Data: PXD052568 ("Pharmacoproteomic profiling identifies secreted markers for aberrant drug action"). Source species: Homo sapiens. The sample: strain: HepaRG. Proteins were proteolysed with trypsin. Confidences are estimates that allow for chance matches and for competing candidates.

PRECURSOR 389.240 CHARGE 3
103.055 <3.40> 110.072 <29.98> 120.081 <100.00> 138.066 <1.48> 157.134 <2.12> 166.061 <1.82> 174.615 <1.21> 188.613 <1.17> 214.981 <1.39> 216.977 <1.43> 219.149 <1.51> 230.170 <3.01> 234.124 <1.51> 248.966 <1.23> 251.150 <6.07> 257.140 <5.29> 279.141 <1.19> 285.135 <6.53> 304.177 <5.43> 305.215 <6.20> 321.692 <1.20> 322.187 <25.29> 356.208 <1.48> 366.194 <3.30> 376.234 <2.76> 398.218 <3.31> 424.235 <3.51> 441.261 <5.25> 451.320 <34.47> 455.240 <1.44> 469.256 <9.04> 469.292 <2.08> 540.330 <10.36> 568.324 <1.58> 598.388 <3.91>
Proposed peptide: ALHFVFK(tmtpro)
Estimated probability: 90%
Modified residues: a TMTpro tag on K7
Formula: C52[13C]7H89N11[15N]2O11
Calculated monoisotopic mass: 1164.6980 Da
Cleavages seen: 4 of 6
Precursor neutral mass: 1164.698 Da
Order not fixed by the main ion series: A1-H3
Fragment ions:
103.055 <3.40> [unassigned] 110.072 <29.98> [imm(H)] 120.081 <100.00> [imm(F)] 138.066 <1.48> [unassigned] 157.134 <2.12> [a_2] 166.061 <1.82> [unassigned] 174.615 <1.21> [unassigned] 188.613 <1.17> [unassigned] 214.981 <1.39> [unassigned] 216.977 <1.43> [unassigned] 219.149 <1.51> [unassigned] 230.170 <3.01> [unassigned] 234.124 <1.51> [unassigned] 248.966 <1.23> [unassigned] 251.150 <6.07> [int. LH] 257.140 <5.29> [int. HF-CO] 279.141 <1.19> [unassigned] 285.135 <6.53> [int. HF] 304.177 <5.43> [b_3-H2O] 305.215 <6.20> [tag ion] 321.692 <1.20> [unassigned] 322.187 <25.29> [b_3] 356.208 <1.48> [unassigned] 366.194 <3.30> [unassigned] 376.234 <2.76> [unassigned] 398.218 <3.31> [int. LHF] 424.235 <3.51> [unassigned] 441.261 <5.25> [a_4] 451.320 <34.47> [y_1] 455.240 <1.44> [unassigned] 469.256 <9.04> [b_4] 469.292 <2.08> [unassigned] 540.330 <10.36> [a_5] 568.324 <1.58> [b_5] 598.388 <3.91> [y_2]